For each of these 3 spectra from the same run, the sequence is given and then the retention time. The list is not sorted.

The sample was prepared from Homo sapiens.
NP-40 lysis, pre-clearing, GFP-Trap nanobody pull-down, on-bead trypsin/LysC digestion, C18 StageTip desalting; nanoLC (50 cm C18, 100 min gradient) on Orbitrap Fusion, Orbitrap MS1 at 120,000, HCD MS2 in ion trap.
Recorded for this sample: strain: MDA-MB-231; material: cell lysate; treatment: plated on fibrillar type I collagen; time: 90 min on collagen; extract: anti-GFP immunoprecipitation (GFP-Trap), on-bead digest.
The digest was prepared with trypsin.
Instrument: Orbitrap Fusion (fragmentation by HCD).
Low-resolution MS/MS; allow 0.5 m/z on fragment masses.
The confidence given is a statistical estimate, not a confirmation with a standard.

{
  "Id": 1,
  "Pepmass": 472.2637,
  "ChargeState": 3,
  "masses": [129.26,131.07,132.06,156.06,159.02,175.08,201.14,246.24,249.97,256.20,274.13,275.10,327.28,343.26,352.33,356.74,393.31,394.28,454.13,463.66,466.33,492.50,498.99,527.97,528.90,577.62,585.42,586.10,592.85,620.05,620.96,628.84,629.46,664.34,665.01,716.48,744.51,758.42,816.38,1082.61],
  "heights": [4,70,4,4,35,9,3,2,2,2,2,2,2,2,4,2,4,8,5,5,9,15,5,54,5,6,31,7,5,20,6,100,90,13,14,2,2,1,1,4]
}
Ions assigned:
* 131.07 = a(2)
* 159.02 = b(2)
* 175.08 = y(1)
* 246.24 = b(3)
* 256.20 = y(2)-H2O
* 274.13 = y(2)
* 352.33 = y(10)^3
* 463.66 = y(8)^2
* 466.33 = precursor-H2O^3
* 492.50 = y(9)^2
* 527.97 = y(10)^2
* 585.42 = y(11)^2
* 620.05 = y(12)-H2O^2
* 628.84 = y(12)^2
* 664.34 = y(13)^2
* 758.42 = b(8)
Sequence: SASDAGIRGTPKVR
Confidence in the match: 99%
Alternatives: nothing close
Eluted at 8.4 min

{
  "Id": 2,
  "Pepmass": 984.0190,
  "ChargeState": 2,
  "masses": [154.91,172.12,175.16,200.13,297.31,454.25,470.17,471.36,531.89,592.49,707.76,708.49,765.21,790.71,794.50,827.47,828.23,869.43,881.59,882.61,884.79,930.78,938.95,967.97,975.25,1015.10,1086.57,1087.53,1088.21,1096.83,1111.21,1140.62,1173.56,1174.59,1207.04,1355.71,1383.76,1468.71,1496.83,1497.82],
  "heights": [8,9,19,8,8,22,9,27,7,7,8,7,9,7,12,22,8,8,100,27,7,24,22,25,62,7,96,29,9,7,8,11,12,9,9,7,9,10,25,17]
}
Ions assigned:
* 175.16 = y(1)
* 454.25 = y(4)-NH3
* 470.17 = b(4)
* 471.36 = y(4)
* 794.50 = y(7)
* 827.47 = b(8)
* 881.59 = y(8)
* 882.61 = y(8) 13C
* 975.25 = precursor-H2O^2
* 1086.57 = b(11)
* 1087.53 = b(11) 13C
* 1140.62 = y(11)
* 1173.56 = b(12)
* 1174.59 = b(12) 13C
* 1383.76 = b(14)
* 1496.83 = b(15)
* 1497.82 = y(15)
Sequence: LAERAASQGSDSPLLPAQR
Confidence in the match: 99%
Alternatives: nothing close
Eluted at 27.5 min

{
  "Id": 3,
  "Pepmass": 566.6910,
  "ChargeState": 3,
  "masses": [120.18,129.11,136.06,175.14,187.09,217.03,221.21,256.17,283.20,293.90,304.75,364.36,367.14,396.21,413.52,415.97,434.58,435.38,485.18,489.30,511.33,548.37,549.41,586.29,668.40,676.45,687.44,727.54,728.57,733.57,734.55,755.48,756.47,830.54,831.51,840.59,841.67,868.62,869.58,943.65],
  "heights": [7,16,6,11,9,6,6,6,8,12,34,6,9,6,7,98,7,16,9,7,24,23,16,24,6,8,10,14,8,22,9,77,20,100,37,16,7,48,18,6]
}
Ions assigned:
* 120.18 = imm. F
* 175.14 = y(1)
* 256.17 = b(4)^2
* 304.75 = b(5)^2
* 364.36 = y(9)^3
* 415.97 = y(7)^2
* 435.38 = y(3)
* 511.33 = b(4)
* 548.37 = y(4)
* 676.45 = y(5)
* 727.54 = a(6)
* 733.57 = y(6)
* 734.55 = y(6) 13C
* 755.48 = b(6)
* 756.47 = b(6) 13C
* 830.54 = y(7)
* 831.51 = y(7) 13C
* 868.62 = b(7)
* 869.58 = b(7) 13C
* 943.65 = y(8)
Sequence: QRIIPFLPGKILFR
Confidence in the match: 99%
Alternatives: nothing close
Eluted at 69.4 min